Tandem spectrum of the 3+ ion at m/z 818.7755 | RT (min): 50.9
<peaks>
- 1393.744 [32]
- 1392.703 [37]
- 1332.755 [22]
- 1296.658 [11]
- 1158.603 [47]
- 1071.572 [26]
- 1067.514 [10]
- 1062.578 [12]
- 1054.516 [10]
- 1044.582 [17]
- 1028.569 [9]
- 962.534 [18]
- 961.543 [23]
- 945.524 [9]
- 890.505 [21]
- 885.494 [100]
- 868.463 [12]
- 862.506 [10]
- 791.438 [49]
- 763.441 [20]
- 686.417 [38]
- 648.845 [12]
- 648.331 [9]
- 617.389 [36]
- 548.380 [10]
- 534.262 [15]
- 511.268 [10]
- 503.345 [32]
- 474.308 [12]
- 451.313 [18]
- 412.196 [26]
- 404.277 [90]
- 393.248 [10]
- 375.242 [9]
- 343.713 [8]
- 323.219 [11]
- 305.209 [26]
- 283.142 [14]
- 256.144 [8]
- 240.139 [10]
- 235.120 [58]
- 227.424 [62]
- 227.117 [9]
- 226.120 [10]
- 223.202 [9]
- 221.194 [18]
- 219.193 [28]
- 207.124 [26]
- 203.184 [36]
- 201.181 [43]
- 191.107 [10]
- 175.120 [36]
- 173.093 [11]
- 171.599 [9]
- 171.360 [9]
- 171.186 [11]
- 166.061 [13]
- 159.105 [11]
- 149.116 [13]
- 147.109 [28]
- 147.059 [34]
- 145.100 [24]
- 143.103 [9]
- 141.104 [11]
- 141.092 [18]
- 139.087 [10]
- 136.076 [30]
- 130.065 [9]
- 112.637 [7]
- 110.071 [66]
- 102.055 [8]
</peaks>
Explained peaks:
- imm H, 110.071
- AT internal, 173.093
- y1, 175.120
- PH-CO internal, 207.124
- PH internal, 235.120
- y3, 375.242
- b1, 404.277
- PWQ internal, 412.196
- y4, 474.308
- b2, 503.345
- PWQV internal, 511.268
- b4, 617.389
- y10^2, 648.331
- b10^2, 648.845
- a5, 763.441
- b5, 791.438
- a6, 862.506
- y7-NH3, 868.463
- y7, 885.494
- b6, 890.505
- b7, 961.543
- b8-H2O, 1044.582
- b8, 1062.578
- y8, 1071.572
- y9, 1158.603
- y11, 1392.703
Best match: (+304.21)-VVGGC(+71.04)VATPHSWPWQVSLR, 90%
Formula: C105[13C]7H172N31[15N]O28S; Calculated monoisotopic mass: 2453.2945 Da; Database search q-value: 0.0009; Protein: Plasminogen (PLG, A0A452E7A0); Location: 587-605; Protein's organism: Capra hircus; Precursor neutral mass: 2453.305 Da; Order not fixed by the main ion series: P13-Q15, S17-L18

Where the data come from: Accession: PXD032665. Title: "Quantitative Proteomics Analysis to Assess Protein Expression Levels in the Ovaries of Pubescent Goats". Sampled organism(s): Capra hircus. Experimental condition: strain: Anhui white goat; material: ovary; itraq mix: prepubertal and pubertal ovaries. Protein digestion was performed with trypsin. Instrument = Q Exactive HF.